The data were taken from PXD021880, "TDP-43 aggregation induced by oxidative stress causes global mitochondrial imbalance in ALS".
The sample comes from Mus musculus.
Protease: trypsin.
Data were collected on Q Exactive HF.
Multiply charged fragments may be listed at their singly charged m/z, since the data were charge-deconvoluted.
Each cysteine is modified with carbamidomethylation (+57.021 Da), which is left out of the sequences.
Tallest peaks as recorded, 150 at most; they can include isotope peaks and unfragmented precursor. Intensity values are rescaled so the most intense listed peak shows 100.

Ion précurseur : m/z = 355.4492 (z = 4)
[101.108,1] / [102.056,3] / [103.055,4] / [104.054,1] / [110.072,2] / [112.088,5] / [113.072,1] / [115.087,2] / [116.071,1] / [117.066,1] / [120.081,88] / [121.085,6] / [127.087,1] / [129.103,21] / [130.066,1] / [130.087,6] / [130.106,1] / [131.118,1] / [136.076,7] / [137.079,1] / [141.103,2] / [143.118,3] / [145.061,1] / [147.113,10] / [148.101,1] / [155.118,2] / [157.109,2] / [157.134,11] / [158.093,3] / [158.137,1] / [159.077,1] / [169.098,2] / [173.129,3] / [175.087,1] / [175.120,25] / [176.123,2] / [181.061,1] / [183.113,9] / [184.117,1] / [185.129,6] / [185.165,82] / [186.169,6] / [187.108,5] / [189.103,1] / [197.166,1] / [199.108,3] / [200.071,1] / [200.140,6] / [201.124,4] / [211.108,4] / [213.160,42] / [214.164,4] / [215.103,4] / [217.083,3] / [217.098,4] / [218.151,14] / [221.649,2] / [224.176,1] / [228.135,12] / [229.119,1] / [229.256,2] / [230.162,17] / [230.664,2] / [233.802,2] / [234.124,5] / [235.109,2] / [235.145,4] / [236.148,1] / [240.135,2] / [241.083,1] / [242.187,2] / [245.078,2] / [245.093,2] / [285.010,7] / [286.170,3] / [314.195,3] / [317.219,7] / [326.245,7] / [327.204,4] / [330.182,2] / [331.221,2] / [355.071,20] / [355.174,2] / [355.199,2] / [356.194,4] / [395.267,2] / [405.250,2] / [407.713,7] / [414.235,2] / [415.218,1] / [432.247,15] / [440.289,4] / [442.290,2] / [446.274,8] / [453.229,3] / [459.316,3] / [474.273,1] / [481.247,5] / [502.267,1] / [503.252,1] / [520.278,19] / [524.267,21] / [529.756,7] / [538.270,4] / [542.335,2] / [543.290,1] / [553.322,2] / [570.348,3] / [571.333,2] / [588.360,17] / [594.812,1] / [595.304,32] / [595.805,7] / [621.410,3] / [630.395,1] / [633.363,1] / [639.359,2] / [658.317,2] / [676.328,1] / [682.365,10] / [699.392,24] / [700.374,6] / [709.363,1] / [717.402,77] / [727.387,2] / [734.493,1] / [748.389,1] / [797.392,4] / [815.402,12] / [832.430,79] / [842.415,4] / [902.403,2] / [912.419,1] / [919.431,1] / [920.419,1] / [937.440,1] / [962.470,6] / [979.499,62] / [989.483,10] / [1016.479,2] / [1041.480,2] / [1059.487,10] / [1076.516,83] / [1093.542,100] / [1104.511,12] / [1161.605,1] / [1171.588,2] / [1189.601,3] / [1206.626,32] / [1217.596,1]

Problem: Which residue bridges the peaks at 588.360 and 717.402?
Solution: Here the gap is 129.042, a match for glutamate (E) with its residue mass of 129.043.

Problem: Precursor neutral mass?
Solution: 1417.768 Da, found by subtracting 1.00728 from the m/z and multiplying the difference by 4.

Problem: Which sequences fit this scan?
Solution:
1. LVLNFDEEKRR (confident)

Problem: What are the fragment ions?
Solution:
y1+	175.120
y2+	331.221
y3+	459.316
y3++	230.162
y4+	588.360
y5+	717.402
y6+	832.430
y7+	979.499
y8+	1093.542
y9+	1206.626
b2+	213.160
b3+	326.245
b4+	440.289
y1-H2O+	157.109
y1-NH3+	158.093
y2-NH3+	314.195
y3-NH3+	442.290
y3-NH3++	221.649
y4-H2O+	570.348
y4-NH3+	571.333
y4-NH3++	286.170
y5-H2O+	699.392
y5-NH3+	700.374
y6-NH3+	815.402
y6-H2O++	407.713
y7-NH3+	962.470
y7-H2O++	481.247
y8-NH3+	1076.516
y8-H2O++	538.270
y9-NH3+	1189.601
y9-H2O++	594.812
y9-NH3++	595.304
a2+	185.165
int LN-CO	200.140
int DE-CO	217.083
int LN	228.135
int DE	245.078
int VLN	327.204
int VLNF	474.273
int EEKR	543.290
Imm-K	101.108
Imm-E	102.056
Imm-R-NH3	112.088
Imm-F	120.081
Imm-F M+1	121.085
y1+ M+1	176.123
a2+ M+1	186.169
b2+ M+1	214.164
y3++ M+1	230.664
y9-NH3++ M+1	595.805

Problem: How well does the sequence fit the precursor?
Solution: Against the calculated m/z of 355.4492, the error is 0.0 ppm.

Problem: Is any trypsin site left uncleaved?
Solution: Number missed: 2, directly after K9 and R10.

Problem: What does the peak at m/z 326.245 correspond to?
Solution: At m/z 326.245: b3+, corresponding to the first 3 residues (LVL), charge 1+.

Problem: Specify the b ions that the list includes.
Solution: b2, b3 and b4.